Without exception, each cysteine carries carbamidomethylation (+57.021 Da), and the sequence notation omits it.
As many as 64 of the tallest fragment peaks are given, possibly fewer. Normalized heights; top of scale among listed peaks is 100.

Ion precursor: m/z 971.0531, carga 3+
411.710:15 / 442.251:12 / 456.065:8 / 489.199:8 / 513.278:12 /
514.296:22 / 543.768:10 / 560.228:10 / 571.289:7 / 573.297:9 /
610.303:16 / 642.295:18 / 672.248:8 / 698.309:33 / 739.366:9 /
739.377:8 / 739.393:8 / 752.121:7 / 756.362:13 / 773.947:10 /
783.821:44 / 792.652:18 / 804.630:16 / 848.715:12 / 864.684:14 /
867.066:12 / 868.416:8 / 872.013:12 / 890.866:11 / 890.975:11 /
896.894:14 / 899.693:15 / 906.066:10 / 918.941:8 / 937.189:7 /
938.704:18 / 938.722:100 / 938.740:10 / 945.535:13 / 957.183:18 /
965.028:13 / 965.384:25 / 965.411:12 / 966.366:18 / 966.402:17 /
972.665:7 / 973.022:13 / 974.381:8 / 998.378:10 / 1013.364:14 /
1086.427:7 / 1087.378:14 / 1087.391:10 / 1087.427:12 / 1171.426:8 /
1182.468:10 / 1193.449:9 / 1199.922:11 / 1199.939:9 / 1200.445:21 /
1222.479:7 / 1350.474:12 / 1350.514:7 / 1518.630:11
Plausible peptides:
* RREEGPPPPS[Phospho]PDGAS[Phospho]S[Phospho]DAEPEPPSGR: 60%
Precursor neutral mass: 2910.137 Da
Peak labels: 698.309 [b12²⁺], 965.384 [p-NH3³⁺], 1200.445 [b21²⁺+i], 610.303 [b5-H2O], 411.710 [b7²⁺], 1013.364 [b18-H2O²⁺], 965.028 [p-H2O³⁺], 513.278 [y5], 442.251 [b3], 1199.939 [b21²⁺], 868.416 [y8], 739.377 [y7], 1086.427 [b20-H3PO4²⁺], 571.289 [b4]

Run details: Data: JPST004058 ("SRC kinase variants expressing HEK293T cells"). In terms of species, the sample is from Homo sapiens. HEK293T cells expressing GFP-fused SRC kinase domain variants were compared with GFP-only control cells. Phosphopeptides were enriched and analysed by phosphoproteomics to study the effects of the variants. Proteins were digested with trypsin.